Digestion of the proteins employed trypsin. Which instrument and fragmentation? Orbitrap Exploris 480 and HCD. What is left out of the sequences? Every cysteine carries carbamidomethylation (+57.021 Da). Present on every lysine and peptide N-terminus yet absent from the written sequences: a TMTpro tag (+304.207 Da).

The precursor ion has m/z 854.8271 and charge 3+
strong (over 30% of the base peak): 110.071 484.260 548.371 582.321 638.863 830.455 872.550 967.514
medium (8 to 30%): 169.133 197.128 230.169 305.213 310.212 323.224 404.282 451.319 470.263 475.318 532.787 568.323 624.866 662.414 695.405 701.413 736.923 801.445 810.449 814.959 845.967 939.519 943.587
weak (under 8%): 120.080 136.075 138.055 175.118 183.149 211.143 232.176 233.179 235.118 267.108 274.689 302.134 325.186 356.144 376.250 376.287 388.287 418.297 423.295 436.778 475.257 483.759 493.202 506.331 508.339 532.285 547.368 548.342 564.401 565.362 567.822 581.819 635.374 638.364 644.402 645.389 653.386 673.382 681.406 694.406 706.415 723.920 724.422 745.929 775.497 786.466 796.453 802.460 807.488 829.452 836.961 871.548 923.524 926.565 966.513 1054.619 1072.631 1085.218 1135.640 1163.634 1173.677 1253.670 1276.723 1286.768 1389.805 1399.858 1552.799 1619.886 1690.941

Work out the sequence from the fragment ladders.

The precursor ion at m/z 854.8271 carries charge 3+, so its neutral mass is 2561.459 Da.

For the y series, read from the C-terminus and start from water plus a proton (19.018):
y1 451.319: +432.301 = K(+304.21)
y2 548.371: +97.052 = P
y3 662.414: +114.043 = N
y4 775.497: +113.083 = L/I
y5 872.550: +97.053 = P
y6 943.587: +71.037 = A
y7 1072.631: +129.044 = E
y8 1173.677: +101.046 = T
y9 1286.768: +113.091 = L/I
Whole peptide (MH+) minus the last y ion: 1275.70 = residues left unassigned

b ladder (N-terminus first), start = proton (1.007):
b1 404.282: +403.275 = V with the terminal +304.21
b2 475.318: +71.036 = A
b4 701.413: +226.095 = possibly E + P
b5 830.455: +129.042 = E
b6 967.514: +137.059 = H
b8 1163.634: +196.120 = possibly P + V
b9 1276.723: +113.089 = L/I
b10 1389.805: +113.082 = L/I
b12 1619.886: +230.081 = possibly E + T
b13 1690.941: +71.055 = A

These singly charged ions give only part of the sequence: VA[226.095 Da]EH[196.120 Da]LLTEAPLNPK. Any L could be I.

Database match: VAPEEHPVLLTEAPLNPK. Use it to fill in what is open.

226.095 Da is PE, whose residues add up to 226.095.
196.120 Da is PV, whose residues add up to 196.121.
The whole peptide comes to 2561.471 Da, against 2561.459 measured.

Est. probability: 0.99
Peak annotations: {"immonium H": 110.07, "int(PV-CO)": 169.13, "int(PL-CO)": 183.15, "int(PV)": 197.13, "int(PL)": 211.14, "int(HP)": 235.12, "int(EH)": 267.11, "y2++": 274.69, "int(TEA)": 302.13, "cleaved tag": 305.21, "int(PVL)": 310.21, "int(PLN)": 325.19, "int(PEE)": 356.14, "a1": 376.29, "b1": 404.28, "int(PVLL)": 423.30, "y5++": 436.78, "y1": 451.32, "b6-H2O++": 475.26, "b2": 475.32, "b6++": 484.26, "int(PEEH)": 493.20, "b7++": 532.79, "y2": 548.37, "b8++": 582.32, "y9-NH3++": 635.37, "b9++": 638.86, "y3-H2O": 644.40, "y3-NH3": 645.39, "int(PVLLTE)": 653.39, "y3": 662.41, "b10++": 695.41, "b4": 701.41, "b11-H2O++": 736.92, "b11++": 745.93, "y4": 775.50, "b12-H2O++": 801.45, "a5": 802.46, "b12++": 810.45, "b5": 830.46, "b13-H2O++": 836.96, "b13++": 845.97, "y5": 872.55, "y6-NH3": 926.57, "a6": 939.52, "y6": 943.59, "b6": 967.51, "y7-H2O": 1054.62, "y7": 1072.63, "a8": 1135.64, "b8": 1163.63, "y8": 1173.68, "b9": 1276.72, "y9": 1286.77, "b10": 1389.81, "b12": 1619.89, "b13": 1690.94}